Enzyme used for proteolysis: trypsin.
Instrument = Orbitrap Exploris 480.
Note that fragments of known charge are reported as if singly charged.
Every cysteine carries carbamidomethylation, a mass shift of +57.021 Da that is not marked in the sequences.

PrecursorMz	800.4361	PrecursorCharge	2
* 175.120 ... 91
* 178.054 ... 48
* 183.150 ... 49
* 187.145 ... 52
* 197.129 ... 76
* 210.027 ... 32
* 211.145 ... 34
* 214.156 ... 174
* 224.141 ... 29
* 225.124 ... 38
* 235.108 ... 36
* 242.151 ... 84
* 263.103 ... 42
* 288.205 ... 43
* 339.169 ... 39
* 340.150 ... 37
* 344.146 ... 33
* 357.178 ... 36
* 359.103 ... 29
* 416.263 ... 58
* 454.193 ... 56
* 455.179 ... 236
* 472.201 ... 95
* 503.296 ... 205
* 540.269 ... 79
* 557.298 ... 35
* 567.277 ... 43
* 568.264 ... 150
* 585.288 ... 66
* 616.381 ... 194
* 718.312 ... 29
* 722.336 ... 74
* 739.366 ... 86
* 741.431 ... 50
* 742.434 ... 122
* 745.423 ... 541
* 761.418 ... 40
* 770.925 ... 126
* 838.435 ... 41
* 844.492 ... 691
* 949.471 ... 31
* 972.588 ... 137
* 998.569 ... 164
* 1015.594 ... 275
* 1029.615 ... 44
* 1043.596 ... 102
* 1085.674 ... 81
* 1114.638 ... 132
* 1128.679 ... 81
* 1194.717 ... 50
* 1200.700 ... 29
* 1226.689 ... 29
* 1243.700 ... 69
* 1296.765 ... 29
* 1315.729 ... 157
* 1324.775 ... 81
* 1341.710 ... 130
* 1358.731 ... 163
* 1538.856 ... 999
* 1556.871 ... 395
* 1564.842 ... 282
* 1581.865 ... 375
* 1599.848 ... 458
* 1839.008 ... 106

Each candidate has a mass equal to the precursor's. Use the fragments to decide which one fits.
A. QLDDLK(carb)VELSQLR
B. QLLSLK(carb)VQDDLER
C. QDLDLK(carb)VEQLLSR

The peptide is QLDDLK(carb)VELSQLR (A).

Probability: 0.90
Assigned peaks:
* 175.120 = y1
* 214.156 = a2
* 224.141 = b2-H2O
* 225.124 = b2-NH3
* 242.151 = b2
* 288.205 = y2
* 339.169 = b3-H2O
* 340.150 = b3-NH3
* 344.146 = LDD internal
* 357.178 = b3
* 416.263 = y3
* 454.193 = b4-H2O
* 455.179 = b4-NH3
* 472.201 = b4
* 503.296 = y4
* 557.298 = a5
* 567.277 = b5-H2O
* 568.264 = b5-NH3
* 585.288 = b5
* 616.381 = y5
* 739.366 = b6-NH3
* 745.423 = y6
* 838.435 = b7-NH3
* 844.492 = y7
* 998.569 = y8-NH3
* 1015.594 = y8
* 1128.679 = y9
* 1226.689 = y10-NH3
* 1243.700 = y10
* 1341.710 = y11-NH3
* 1358.731 = y11